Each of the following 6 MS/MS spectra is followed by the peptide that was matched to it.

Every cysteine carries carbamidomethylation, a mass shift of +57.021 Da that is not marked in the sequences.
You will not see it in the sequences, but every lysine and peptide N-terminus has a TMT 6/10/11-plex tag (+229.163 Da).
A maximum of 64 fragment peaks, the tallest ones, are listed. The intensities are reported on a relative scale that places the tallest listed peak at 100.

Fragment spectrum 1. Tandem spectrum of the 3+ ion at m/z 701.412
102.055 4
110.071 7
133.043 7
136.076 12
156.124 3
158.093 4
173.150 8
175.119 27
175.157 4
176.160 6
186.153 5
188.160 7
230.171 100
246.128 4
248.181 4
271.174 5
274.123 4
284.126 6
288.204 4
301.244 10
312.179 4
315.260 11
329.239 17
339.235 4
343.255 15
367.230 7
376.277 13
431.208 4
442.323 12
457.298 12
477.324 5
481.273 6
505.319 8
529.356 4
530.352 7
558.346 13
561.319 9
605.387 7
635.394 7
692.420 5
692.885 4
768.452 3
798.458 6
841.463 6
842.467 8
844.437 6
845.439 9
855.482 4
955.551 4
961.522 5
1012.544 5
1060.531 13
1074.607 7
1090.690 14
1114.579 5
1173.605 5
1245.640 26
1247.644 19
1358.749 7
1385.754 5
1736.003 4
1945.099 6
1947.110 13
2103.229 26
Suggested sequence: HNVFGLDLKDEK
Chance of being right: 90%
Assigned peaks: 376.277: y1 +K; 505.319: y2 +E; 1090.690: y5 +LKD; 1736.003: y11; 367.230: b1 +H; 481.273: b2 +N; 1012.544: b7; 339.235: a1; 102.055: immonium E; 110.071: immonium H; 230.171: whole tag

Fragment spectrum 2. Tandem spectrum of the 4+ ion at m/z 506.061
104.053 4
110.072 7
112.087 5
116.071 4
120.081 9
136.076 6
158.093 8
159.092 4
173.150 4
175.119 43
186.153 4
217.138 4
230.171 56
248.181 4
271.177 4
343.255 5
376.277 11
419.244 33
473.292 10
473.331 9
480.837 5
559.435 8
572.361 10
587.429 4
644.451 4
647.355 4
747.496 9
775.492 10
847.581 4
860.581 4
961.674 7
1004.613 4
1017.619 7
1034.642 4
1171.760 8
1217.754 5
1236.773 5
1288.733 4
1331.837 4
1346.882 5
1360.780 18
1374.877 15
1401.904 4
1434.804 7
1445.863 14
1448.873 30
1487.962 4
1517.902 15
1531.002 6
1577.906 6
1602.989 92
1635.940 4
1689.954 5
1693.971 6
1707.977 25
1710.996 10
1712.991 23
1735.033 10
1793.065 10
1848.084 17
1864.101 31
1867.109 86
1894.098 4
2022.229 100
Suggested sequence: KGMLEKIDMIR
Chance of being right: 99%
Assigned peaks: 175.119: y1 +R; 419.244: y3 +MI; 647.355: y5 +ID; 1004.613: y6 +K; 1434.804: y10; 587.429: b1 +K; 644.451: b2 +G; 775.492: b3 +M; 1017.619: b5 +LE; 1374.877: b6 +K; 1487.962: b7 +I; 1602.989: b8 +D; 158.093: y1-NH3; 271.177: y2-NH3; 559.435: a1; 747.496: a3; 1346.882: a6; 104.053: immonium M; 112.087: immonium R-NH3; 230.171: whole tag

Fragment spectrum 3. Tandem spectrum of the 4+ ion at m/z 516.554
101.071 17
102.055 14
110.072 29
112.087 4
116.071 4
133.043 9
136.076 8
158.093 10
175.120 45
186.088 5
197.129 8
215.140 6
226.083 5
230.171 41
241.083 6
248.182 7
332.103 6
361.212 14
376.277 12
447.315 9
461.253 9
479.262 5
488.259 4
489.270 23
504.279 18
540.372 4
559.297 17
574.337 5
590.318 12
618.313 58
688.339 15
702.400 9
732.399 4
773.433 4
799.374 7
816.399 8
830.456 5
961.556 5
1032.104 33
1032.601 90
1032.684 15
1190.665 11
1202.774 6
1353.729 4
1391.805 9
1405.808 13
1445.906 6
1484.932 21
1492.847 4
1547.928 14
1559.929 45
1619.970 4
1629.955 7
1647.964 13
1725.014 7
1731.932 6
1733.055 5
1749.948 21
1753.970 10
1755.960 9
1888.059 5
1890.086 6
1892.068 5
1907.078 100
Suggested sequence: EKKELEDSLER
Chance of being right: 90%
Assigned peaks: 175.120: y1 +R; 504.279: y4 +SLE; 1202.774: b4; 1559.929: b7 +LED; 158.093: y1-NH3; 1629.955: b8-NH3; 1032.104: precursor^2; 102.055: immonium E; 112.087: immonium R-NH3; 230.171: whole tag

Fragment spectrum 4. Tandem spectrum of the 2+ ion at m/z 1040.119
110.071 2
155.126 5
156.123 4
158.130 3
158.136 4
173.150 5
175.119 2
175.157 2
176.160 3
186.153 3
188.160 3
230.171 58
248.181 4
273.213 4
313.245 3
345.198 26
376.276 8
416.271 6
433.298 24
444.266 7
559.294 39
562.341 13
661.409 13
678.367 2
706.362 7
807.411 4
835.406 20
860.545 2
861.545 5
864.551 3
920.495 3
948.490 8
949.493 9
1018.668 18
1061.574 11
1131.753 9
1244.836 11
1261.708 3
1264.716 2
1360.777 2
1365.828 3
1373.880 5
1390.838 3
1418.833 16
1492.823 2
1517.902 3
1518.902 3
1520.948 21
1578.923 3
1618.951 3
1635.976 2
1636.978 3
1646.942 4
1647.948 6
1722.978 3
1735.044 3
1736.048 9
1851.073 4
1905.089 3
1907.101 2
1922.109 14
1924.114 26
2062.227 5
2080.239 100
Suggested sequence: DVDFELIKVEGK
Chance of being right: 99%
Assigned peaks: 376.276: y1 +K; 433.298: y2 +G; 562.341: y3 +E; 661.409: y4 +V; 1018.668: y5 +K; 1131.753: y6 +I; 1244.836: y7 +L; 1373.880: y8 +E; 1520.948: y9 +F; 1635.976: y10 +D; 1735.044: y11 +V; 345.198: b1 +D; 444.266: b2 +V; 559.294: b3 +D; 706.362: b4 +F; 835.406: b5 +E; 948.490: b6 +L; 1061.574: b7 +I; 1418.833: b8 +K; 1517.902: b9 +V; 1646.942: b10 +E; 1618.951: y10-NH3; 416.271: a2; 678.367: a4; 807.411: a5; 920.495: a6; 1390.838: a8; 230.171: whole tag; 1518.902: b9 isotope; 1636.978: y10 isotope; 1647.948: b10 isotope

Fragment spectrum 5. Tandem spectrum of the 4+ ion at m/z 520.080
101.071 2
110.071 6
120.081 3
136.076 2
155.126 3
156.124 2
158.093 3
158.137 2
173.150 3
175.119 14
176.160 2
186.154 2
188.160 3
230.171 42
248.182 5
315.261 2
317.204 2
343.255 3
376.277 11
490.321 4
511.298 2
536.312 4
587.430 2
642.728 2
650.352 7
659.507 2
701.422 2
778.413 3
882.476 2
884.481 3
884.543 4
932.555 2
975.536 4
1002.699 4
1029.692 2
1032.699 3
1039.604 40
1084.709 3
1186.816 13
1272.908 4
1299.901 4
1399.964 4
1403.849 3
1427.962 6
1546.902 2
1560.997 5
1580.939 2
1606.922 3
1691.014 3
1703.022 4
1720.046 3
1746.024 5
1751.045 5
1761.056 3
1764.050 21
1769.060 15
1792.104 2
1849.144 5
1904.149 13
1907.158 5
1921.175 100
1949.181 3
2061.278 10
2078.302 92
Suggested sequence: IKKELQCNK
Chance of being right: 90%
Assigned peaks: 376.277: y1 +K; 490.321: y2 +N; 650.352: y3 +C; 778.413: y4 +Q; 343.255: b1 +I; 1186.816: b4 +KKE; 1299.901: b5 +L; 1427.962: b6 +Q; 315.261: a1; 1399.964: a6; 101.071: immonium Q; 230.171: whole tag

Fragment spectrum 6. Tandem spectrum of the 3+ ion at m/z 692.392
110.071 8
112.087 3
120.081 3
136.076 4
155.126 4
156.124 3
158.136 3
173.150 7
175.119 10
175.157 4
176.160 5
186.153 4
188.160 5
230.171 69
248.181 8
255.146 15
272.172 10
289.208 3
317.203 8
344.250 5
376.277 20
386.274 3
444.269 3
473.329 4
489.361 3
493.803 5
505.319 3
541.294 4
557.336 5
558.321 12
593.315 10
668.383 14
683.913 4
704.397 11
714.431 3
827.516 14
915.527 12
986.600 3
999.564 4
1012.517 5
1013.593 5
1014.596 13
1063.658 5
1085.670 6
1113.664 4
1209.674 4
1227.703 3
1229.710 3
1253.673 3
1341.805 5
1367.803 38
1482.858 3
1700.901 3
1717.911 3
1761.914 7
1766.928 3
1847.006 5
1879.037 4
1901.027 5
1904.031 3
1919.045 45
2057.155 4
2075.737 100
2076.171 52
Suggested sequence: SFELKTQDYEK
Chance of being right: 90%
Assigned peaks: 376.277: y1 +K; 505.319: y2 +E; 668.383: y3 +Y; 1012.517: y6 +TQD; 1482.858: y8 +LK; 317.203: b1 +S; 593.315: b3 +FE; 1063.658: b5 +LK; 704.397: b8^2 +TQD; 289.208: a1; 120.081: immonium F; 136.076: immonium Y; 230.171: whole tag

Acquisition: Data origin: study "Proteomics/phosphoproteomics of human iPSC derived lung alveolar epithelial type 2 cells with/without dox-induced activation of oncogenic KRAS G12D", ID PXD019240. Species sampled: Homo sapiens. Enzymatic digestion was performed using trypsin. Data were collected on Q Exactive HF-X. Charge deconvolution was applied to those fragments whose charge was readable.